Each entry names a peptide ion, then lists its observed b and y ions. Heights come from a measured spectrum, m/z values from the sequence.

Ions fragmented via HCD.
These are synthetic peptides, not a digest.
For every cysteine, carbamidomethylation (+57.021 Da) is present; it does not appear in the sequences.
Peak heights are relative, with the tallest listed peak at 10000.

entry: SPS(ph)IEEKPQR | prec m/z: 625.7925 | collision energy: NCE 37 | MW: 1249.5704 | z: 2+
786.410/10000 = y6
899.495/7002 = y7
400.230/6001 = y3
657.368/4299 = y5
528.325/3701 = y4
175.119/1700 = y1
450.251/1600 = y7 2+
185.092/1000 = b2
352.090/400 = b3
393.709/400 = y6 2+
303.178/200 = y2
329.188/200 = y5 2+
END

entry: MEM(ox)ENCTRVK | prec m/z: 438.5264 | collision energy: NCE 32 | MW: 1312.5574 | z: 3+
147.113/10000 = y1
906.446/6001 = y7
503.330/4900 = y4
663.361/4900 = y5
777.404/3999 = y6
389.205/2900 = y6 2+
591.766/2900 = y9 2+
527.244/2600 = y8 2+
402.282/2400 = y3
261.090/2300 = b2
246.181/1899 = y2
END

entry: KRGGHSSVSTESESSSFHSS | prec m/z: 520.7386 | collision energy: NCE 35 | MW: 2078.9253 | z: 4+
563.784/10000 = b11 2+
738.305/7798 = y7
651.273/5601 = y6
607.300/5498 = b12 2+
330.141/4900 = y3
499.262/4500 = b10 2+
405.222/3799 = b8 2+
448.738/3501 = b9 2+
671.821/3101 = b13 2+
477.209/1899 = y4
106.050/1400 = y1
355.688/1000 = b7 2+
536.305/900 = b5
809.438/900 = b8
954.380/900 = y9
193.082/700 = y2
326.140/700 = y6 2+
623.337/700 = b6
312.172/500 = b6 2+
END

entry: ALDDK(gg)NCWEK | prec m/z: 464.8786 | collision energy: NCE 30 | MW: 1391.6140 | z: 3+
736.308/10000 = y5
147.113/8398 = y1
622.265/5498 = y4
185.128/5200 = b2
462.235/4700 = y3
276.155/4399 = y2
604.754/4299 = y8 2+
489.727/3701 = y6 2+
661.296/2400 = y9 2+
547.240/2300 = y7 2+
978.446/1300 = y6
1093.473/900 = y7
1208.500/500 = y8
300.155/400 = b3
END

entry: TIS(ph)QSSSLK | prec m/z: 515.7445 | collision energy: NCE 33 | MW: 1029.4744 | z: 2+
816.350/10000 = y7
521.293/5200 = y5
147.113/4700 = y1
215.139/4700 = b2
649.352/2600 = y6
434.261/2300 = y4
347.229/2000 = y3
260.197/1200 = y2
382.137/700 = b3
465.221/200 = y8 2+
END

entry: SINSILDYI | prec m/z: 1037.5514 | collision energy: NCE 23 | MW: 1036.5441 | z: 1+
743.393/10000 = b7
906.457/7354 = b8
515.282/5439 = b5
628.366/5146 = b6
402.198/2793 = b4
315.166/2206 = b3
END

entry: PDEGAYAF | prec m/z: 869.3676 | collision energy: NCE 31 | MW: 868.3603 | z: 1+
470.188/10000 = b5
342.130/8799 = b3
213.087/7402 = b2
399.151/5898 = b4
633.251/5400 = b6
704.289/2300 = b7
237.123/700 = y2
END